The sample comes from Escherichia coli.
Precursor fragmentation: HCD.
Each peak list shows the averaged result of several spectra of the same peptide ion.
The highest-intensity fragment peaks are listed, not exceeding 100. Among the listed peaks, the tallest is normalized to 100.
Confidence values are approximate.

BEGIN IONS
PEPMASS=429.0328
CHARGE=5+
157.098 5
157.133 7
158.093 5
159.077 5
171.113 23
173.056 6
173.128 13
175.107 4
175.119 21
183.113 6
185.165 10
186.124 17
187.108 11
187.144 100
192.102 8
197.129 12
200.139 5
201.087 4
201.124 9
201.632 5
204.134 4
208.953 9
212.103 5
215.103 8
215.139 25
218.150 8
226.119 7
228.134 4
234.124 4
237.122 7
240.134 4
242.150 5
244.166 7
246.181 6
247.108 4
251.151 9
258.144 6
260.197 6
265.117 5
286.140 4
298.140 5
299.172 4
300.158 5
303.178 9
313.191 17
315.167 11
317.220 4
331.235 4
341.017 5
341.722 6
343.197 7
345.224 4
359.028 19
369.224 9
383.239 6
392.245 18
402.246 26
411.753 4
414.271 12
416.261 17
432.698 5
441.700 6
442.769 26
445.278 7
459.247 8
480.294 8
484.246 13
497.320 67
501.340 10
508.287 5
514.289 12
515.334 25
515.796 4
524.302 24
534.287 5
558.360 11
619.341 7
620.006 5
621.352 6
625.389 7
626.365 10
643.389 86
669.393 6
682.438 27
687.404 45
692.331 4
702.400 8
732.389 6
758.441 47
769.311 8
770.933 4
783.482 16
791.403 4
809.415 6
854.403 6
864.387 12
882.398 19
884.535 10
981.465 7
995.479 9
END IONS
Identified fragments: y4 = 497.320 | y6 = 682.438 | y8++ = 442.769 | y9++ = 524.302 | b2 = 171.113 | b9 = 882.398 | y7++ = 392.245 | y7 = 783.482 | b9-H2O = 864.387 | y14+++ = 514.289 | y8 = 884.535 | b10 = 995.479 | y13++ = 702.400 | y4-NH3 = 480.294 | y17+++ = 619.341 | y2 = 244.166 | y6++ = 341.722 | y3-NH3 = 383.239 | a9 = 854.403 | a3 = 258.144 | b9++ = 441.700 | b9-H2O++ = 432.698 | b3 = 286.140 | y14++ = 770.933
Rank 1: IGDSDIHGSLVYTTGKPRPK
Match probability: 99%
PTMs: none
Cleavages seen: 12 of 19
Protein match: AsmA family protein YhjG (yhjG, P37645)
Protein's organism: Escherichia coli
Residues the ladder does not order: I1-G2, S4-I6, G8-S9, G15-K16, P17-R18, P19-K20